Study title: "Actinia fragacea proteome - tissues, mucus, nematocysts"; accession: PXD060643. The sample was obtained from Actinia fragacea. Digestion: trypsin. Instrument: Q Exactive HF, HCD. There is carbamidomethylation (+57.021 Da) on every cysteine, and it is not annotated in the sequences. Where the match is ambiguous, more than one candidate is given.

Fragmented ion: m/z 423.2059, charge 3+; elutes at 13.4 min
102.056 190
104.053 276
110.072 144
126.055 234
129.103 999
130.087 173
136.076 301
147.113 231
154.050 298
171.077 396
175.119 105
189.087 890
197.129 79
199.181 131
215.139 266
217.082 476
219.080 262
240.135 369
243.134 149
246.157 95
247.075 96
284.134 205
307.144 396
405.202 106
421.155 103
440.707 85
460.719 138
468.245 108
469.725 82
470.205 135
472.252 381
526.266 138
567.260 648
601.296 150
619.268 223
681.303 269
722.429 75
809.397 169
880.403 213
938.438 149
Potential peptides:
1) SEIEKNPYCK, probability 0.99
Formula: C54H86N14O19S
Error: +3.5 ppm
Matched intensity: 63%
Bond coverage: 8 of 9
Neutral mass: 1266.596 Da
Annotated peaks: y1-H2O+ = 129.103, a2+ = 189.087, y4+ = 567.260, b2+ = 217.082, y2+ = 307.144, immonium Y = 136.076, y5+ = 681.303, internal-EI-CO = 215.139, y1+ = 147.113, y4++ = 284.134, immonium E = 102.056, y1-NH3+ = 130.087, y6+ = 809.397, y7+ = 938.438, internal-EI = 243.134, y8++ = 526.266, y7-H2O++ = 460.719, y3+ = 470.205, y6++ = 405.202, internal-PYC = 421.155, y7++ = 469.725